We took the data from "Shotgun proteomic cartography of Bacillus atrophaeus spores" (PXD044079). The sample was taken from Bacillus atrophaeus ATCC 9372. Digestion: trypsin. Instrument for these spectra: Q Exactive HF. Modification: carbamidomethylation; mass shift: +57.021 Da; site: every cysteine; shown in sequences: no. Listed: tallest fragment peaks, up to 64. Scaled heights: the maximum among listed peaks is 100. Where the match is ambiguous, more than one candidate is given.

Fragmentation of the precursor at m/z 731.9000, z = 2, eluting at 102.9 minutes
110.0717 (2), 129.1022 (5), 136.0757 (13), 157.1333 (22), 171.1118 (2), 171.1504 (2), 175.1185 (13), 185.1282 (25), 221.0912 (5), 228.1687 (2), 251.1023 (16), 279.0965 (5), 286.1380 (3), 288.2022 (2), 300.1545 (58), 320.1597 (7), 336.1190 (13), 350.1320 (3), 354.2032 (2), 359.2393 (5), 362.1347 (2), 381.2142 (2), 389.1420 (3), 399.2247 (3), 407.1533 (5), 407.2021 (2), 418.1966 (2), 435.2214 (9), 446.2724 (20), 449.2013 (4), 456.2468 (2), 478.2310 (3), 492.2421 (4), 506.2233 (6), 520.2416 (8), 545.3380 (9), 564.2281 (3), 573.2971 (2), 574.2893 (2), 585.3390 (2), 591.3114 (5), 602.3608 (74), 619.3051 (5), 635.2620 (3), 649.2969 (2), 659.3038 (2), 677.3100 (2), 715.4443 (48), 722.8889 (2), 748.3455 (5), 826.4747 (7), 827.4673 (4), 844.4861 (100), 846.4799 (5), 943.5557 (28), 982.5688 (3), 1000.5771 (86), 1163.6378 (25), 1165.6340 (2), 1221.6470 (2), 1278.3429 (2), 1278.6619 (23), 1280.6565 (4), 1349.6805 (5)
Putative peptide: LADYGVEIGVSALR
Match probability: 99%
Elemental formula: C65H107N17O21 | Matched intensity: 89% | Cleavages seen: 12 of 13 | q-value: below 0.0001 | Protein match: Xaa-Pro dipeptidase (BATR1942_04690, A0ABM5LVU1) | Taxon: Bacillus atrophaeus | Order taken from the database: L1-A2
Annotated peaks: [(175.1185, "y1"), (288.2022, "y2"), (359.2393, "y3"), (446.2724, "y4"), (545.3380, "y5"), (602.3608, "y6"), (715.4443, "y7"), (844.4861, "y8"), (943.5557, "y9"), (1000.5771, "y10"), (1163.6378, "y11"), (1278.6619, "y12"), (185.1282, "b2"), (300.1545, "b3"), (520.2416, "b5"), (619.3051, "b6"), (748.3455, "b7"), (585.3390, "y6-NH3"), (826.4747, "y8-H2O"), (827.4673, "y8-NH3"), (982.5688, "y10-H2O"), (157.1333, "a2"), (492.2421, "a5"), (591.3114, "a6"), (722.8889, "parent-H2O++"), (171.1118, "internal IG"), (221.0912, "internal YG"), (251.1023, "internal DY-CO"), (279.0965, "internal DY"), (286.1380, "internal GVE"), (320.1597, "internal YGV"), (336.1190, "internal DYG"), (350.1320, "internal ADY"), (399.2247, "internal GVEI"), (407.1533, "internal ADYG"), (449.2013, "internal YGVE"), (136.0757, "imm Y")]